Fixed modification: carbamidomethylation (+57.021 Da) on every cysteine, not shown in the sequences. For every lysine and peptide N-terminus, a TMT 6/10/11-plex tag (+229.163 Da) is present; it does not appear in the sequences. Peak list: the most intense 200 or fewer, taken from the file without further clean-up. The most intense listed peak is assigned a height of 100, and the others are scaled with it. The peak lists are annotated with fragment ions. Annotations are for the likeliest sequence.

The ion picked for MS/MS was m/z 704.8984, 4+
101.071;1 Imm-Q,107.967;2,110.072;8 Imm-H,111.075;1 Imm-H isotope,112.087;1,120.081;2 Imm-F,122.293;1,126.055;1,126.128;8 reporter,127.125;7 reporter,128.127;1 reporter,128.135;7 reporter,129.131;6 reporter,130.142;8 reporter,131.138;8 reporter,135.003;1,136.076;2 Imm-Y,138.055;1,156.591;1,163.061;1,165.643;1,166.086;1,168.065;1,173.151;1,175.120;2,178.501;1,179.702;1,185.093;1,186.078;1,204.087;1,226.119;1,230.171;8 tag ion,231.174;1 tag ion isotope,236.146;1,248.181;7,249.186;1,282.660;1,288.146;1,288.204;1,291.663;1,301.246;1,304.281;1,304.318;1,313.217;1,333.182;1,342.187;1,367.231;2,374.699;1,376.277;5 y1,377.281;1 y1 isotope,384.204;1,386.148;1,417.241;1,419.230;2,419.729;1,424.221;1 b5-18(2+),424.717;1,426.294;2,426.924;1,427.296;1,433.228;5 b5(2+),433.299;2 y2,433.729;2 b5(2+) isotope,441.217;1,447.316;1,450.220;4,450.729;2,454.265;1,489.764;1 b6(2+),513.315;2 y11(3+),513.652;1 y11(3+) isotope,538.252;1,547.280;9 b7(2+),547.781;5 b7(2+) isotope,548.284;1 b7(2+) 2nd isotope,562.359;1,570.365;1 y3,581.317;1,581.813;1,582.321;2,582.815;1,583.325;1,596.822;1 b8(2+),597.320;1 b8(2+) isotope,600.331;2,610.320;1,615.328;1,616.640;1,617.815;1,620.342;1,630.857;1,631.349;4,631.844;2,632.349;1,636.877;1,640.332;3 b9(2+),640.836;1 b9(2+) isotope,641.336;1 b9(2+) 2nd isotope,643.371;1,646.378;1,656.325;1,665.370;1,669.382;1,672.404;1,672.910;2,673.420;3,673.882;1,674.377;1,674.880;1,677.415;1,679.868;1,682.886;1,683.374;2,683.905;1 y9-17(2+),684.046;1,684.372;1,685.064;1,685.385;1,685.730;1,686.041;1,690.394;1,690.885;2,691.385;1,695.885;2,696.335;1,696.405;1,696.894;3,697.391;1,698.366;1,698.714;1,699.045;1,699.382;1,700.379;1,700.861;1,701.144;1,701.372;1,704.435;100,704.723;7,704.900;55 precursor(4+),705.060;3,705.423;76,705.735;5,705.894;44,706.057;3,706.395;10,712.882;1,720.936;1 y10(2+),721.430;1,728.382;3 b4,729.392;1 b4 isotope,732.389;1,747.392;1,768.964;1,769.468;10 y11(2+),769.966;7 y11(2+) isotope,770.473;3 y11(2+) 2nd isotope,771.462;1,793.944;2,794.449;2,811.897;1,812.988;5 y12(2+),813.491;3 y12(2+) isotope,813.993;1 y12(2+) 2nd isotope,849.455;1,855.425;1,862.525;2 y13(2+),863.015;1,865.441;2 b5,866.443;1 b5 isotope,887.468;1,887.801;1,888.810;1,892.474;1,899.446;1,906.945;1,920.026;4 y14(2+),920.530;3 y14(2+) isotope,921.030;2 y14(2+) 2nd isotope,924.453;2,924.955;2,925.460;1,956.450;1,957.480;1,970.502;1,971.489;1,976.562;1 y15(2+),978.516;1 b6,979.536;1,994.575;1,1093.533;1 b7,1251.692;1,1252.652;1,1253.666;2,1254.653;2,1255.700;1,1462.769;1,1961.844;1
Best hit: TYFSHIDVSPGSAQVKAHGK
Probability correct: 98%
Mods: only the fixed ones | Theoretical neutral mass: 2815.5589 Da | Precursor mass error: +2.0 ppm | Share of listed intensity explained: 35% | Backbone bonds with an ion: 10 of 19 | Observed mass: 2815.564 Da

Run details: The sample was obtained from Rattus norvegicus. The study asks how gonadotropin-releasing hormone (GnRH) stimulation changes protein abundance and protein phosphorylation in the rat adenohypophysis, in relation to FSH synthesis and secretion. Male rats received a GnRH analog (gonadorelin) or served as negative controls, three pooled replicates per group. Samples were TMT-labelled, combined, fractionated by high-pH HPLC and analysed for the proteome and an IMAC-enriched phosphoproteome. Protein digestion was performed with trypsin. For these measurements the instrument was Q Exactive HF and fragmentation was done by HCD.